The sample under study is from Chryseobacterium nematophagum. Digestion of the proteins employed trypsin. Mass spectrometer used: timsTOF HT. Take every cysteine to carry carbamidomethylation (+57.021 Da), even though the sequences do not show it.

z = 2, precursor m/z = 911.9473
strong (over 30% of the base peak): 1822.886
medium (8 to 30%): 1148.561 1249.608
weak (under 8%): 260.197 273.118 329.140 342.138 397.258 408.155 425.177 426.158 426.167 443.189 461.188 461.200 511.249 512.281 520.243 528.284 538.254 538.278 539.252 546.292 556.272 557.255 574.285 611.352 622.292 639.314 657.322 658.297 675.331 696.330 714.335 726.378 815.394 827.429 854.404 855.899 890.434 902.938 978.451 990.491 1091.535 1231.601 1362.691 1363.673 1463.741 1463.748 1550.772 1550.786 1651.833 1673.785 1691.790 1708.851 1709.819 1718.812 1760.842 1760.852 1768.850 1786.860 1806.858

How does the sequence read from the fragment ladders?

The precursor m/z of 911.9473 at charge 2+ translates to a neutral mass of 1821.880 Da.

Series: y; read from: C-terminus; start: water plus a proton (19.018):
y2 260.197: +241.179 = a gap that may be K + L/I (this step gives no order)
y3 397.258: +137.061 = H
y4 512.281: +115.023 = possibly D
y5 611.352: +99.071 = V
y6 726.378: +115.026 = D
y7 827.429: +101.051 = T
y8 990.491: +163.062 = Y
y9 1091.535: +101.044 = T
y10 1148.561: +57.026 = G
y11 1249.608: +101.047 = T
y12 1362.691: +113.083 = L/I
y13 1463.741: +101.050 = T
y14 1550.772: +87.031 = S
y15 1651.833: +101.061 = T
y16 1708.851: +57.018 = G
From the end of the y ladder to the whole peptide (MH+): 114.04 = N

b series, read from the N-terminus, starting from a proton (1.007):
b ion 273.118: +272.111 = an open gap
b ion 461.200: +188.082 = a gap that may be S + T (this step gives no order)
b ion 574.285: +113.085 = L/I
b ion 675.331: +101.046 = T
b ion 1691.790: +1016.459 = an open gap
Delta mass, final b ion to full peptide (MH+ minus water): 113.09 = L/I

Between the cleavages of b 1691.790 and y 260.197, by the precursor mass: 128.09 = K

These singly charged ions give only part of the sequence: NGTSTLTGTYTDV[115.023 Da]HKL. Read L as L or I.

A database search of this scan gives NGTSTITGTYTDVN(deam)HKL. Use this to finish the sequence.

The gap of 115.023 is N(deam), calculated 115.027.
Peptide mass: 1821.874 Da (calculated).

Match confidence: 98%
Peaks accounted for: 260.197: y2 | 273.118: b3 | 342.138: b4-H2O | 397.258: y3 | 443.189: b5-H2O | 461.200: b5 | 512.281: y4 | 546.292: a6 | 556.272: b6-H2O | 557.255: b6-NH3 | 574.285: b6 | 611.352: y5 | 657.322: b7-H2O | 675.331: b7 | 726.378: y6 | 815.394: b9-H2O | 827.429: y7 | 902.938: p-H2O(2+) | 978.451: b10-H2O | 990.491: y8 | 1091.535: y9 | 1148.561: y10 | 1231.601: y11-H2O | 1249.608: y11 | 1362.691: y12 | 1463.741: y13 | 1550.772: y14 | 1651.833: y15 | 1673.785: b16-H2O | 1691.790: b16 | 1708.851: y16 | 1822.886: p